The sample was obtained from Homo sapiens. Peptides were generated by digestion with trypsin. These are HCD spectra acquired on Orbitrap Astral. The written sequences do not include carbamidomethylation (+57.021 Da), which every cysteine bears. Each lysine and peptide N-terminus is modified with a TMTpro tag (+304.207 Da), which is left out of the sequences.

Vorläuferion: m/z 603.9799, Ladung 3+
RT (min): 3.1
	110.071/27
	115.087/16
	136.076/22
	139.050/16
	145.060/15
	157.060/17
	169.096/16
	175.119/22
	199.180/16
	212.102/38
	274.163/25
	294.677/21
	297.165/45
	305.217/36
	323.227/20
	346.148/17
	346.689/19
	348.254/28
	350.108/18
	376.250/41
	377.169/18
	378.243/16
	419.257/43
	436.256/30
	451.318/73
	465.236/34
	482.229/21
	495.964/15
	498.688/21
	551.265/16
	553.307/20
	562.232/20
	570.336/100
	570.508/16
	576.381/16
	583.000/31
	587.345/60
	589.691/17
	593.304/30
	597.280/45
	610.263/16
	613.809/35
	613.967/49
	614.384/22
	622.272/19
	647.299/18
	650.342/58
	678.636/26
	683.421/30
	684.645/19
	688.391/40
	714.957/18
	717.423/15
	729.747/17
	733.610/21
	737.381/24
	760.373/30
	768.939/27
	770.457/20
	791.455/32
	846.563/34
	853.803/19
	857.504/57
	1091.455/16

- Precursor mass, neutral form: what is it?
  1808.918 Da; that is (m/z − 1.00728) times 3.

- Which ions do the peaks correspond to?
  175.119 y1 +R, 570.336 y5, 683.421 y6 +L, 770.457 y7 +S, 419.257 b1 +N, 650.342 b4 +SSG, 737.381 b5 +S, 553.307 y5-17, 305.217 tag ion

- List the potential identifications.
  NSSGSSESSLPNLAR
Probability correct: 99%
Could also be: n/a

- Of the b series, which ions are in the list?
  b1, b4 and b5.

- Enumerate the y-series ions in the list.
  y1, y5, y6 and y7.

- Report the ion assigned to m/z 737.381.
  m/z 737.381 represents b5, namely the first 5 residues (NSSGS), charge 1+.

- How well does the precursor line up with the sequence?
  Error in ppm: -0.6 (calculated m/z 603.9802).